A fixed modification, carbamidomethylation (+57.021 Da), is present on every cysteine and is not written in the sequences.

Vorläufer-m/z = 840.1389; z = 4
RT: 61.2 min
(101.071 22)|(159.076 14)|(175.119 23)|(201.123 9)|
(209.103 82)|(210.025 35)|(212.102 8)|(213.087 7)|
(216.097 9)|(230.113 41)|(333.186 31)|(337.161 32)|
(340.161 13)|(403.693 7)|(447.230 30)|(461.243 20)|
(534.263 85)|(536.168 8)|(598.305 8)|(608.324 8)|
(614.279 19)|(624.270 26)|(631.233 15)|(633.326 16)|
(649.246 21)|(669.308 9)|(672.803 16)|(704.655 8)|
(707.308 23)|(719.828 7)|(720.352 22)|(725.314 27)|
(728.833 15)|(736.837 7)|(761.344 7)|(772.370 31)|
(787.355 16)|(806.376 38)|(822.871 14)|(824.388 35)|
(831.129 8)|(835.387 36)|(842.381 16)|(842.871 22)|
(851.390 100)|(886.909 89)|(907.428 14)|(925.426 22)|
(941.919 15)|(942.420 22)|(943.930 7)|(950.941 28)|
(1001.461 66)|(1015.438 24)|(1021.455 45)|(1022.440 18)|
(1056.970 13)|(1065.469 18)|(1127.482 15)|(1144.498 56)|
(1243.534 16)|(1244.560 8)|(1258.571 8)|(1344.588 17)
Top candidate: AHQTGETVTGSGTQTQAGATQTVEQDSSHQTGR selected as M+1
Assignment confidence: 0.90
Molecular formula: C132H214N46O57; Calculated monoisotopic mass: 3355.5261 Da; Share of listed intensity explained: 74%; Protein's organism: Homo sapiens; Measured neutral mass: 3356.526 Da (M+1 peak); Residues whose order the peaks leave open: A1-H2, T4-E6, G10-T13, T22-V23, Q25-D26, T31-G32
Peak assignments: [(175.119, "y1"), (333.186, "y3"), (461.243, "y4"), (598.305, "y5"), (772.370, "y7"), (1015.438, "y9"), (1144.498, "y10"), (1344.588, "y12"), (672.803, "y12 2+"), (736.837, "y13 2+"), (787.355, "y14 2+"), (822.871, "y15 2+"), (851.390, "y16 2+"), (886.909, "y17 2+"), (950.941, "y18 2+"), (1001.461, "y19 2+"), (209.103, "b2"), (337.161, "b3"), (624.270, "b6"), (725.314, "b7"), (824.388, "b8"), (925.426, "b9"), (614.279, "b13 2+"), (728.833, "b15 2+"), (1127.482, "y10-NH3"), (842.381, "y16-H2O 2+"), (842.871, "y16-NH3 2+"), (941.919, "y18-H2O 2+"), (942.420, "y18-NH3 2+"), (1056.970, "y20-NH3 2+"), (1258.571, "y25-NH3 2+"), (707.308, "b7-H2O"), (806.376, "b8-H2O"), (403.693, "b8-H2O 2+"), (907.428, "b9-H2O"), (669.308, "b14-H2O 2+"), (719.828, "b15-H2O 2+"), (835.387, "precursor-H2O 4+"), (159.076, "internal TG"), (201.123, "internal TV"), (212.102, "internal QT-H2O"), (230.113, "internal QT"), (101.071, "Imm-Q")]

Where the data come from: This sample is of Homo sapiens origin. The sample: strain: primary erythroid progenitor (CFU-E) cells; material: whole cell lysate; clinical group: healthy donor; treatment: unstimulated, growth factor deprived; method: label-free LC-MS/MS, Q Exactive. The digestion used trypsin. MS/MS fragmentation: HCD.